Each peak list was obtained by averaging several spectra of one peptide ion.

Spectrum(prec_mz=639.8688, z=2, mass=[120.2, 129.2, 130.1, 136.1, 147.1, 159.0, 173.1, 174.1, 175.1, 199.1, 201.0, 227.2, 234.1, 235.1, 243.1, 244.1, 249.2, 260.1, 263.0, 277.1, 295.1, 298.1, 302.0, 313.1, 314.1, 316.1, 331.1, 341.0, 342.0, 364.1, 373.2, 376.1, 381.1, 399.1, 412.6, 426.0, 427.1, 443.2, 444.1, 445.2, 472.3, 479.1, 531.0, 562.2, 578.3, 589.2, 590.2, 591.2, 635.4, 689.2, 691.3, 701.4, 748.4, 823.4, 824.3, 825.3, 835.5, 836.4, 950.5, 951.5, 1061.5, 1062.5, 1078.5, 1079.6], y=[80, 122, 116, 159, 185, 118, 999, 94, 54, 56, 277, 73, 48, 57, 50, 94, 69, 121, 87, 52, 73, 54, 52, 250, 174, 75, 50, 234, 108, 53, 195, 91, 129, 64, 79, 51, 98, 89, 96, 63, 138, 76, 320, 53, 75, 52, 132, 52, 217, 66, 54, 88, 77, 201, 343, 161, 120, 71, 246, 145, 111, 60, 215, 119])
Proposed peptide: SLQDSLYVLLK
Certainty: 0.99
Not ruled out: nothing close
PTMs: none | Matched intensity: 50% | Bonds covered: 9 of 10 | Residues the ladder does not order: S1-L2
Ions assigned: a2 at 173.1; y9-H2O++ or b5 at 531.0; b2 at 201.0; y8 at 950.5; y5 at 635.4; y9 at 1078.5; y3 at 373.2; y1 at 147.1; Y immonium at 136.1; y8 isotope at 951.5; y4 at 472.3; y2 at 260.1; y7 at 835.5; y9 isotope at 1079.6; y9-NH3 at 1061.5; b4-NH3 at 427.1; b4 at 444.1; y6 at 748.4; y7 isotope at 836.4; y9-NH3 isotope at 1062.5; b4-H2O at 426.0; y2-NH3 at 243.1

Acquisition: The sample derives from Zea mays. Fragmentation technique: HCD. The fragment scans are low resolution (about ±0.5 m/z).